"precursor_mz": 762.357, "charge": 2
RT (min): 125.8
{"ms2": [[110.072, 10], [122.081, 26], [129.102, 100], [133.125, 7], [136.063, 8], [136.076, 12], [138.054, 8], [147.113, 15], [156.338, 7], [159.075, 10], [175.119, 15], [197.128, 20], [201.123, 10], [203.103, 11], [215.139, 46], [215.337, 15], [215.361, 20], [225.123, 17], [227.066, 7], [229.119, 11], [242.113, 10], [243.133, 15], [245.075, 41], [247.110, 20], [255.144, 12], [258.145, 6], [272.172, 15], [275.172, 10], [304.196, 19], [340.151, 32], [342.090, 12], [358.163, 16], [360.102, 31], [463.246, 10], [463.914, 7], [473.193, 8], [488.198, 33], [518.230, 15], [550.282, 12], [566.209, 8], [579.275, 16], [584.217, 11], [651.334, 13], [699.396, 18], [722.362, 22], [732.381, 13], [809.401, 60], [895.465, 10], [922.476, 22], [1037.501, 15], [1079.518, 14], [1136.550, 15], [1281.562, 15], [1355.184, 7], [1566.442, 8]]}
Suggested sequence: ELDEDISATSSTQK
Estimated confidence: 0.99
PTMs: none
Chemical formula: C61H102N16O29
Intensity explained: 50%
Bonds covered: 11 of 13
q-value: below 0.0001
Species: Callithrix jacchus
Residues the ladder does not order: E1-L2, S11-T12
Fragment assignments: 129.102 is y1-H2O | 147.113 is y1 | 215.139 is a2 | 225.123 is b2-H2O | 243.133 is b2 | 258.145 is y2-NH3 | 275.172 is y2 | 340.151 is b3-H2O | 342.090 is DED-H2O internal | 358.163 is b3 | 360.102 is DED internal | 463.246 is y4 | 550.282 is y5 | 584.217 is b5-H2O | 651.334 is y6 | 722.362 is y7 | 809.401 is y8 | 922.476 is y9 | 1037.501 is y10 | 1281.562 is y12

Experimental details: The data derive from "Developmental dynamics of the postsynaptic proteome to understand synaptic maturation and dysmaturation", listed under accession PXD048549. Species listed for the study: Callithrix jacchus and Mus musculus. Sample details: health: normal; time: adult; extract: postsynaptic density fraction. Protein digestion was performed with trypsin. Spectra were recorded on Q Exactive HF-X using HCD fragmentation.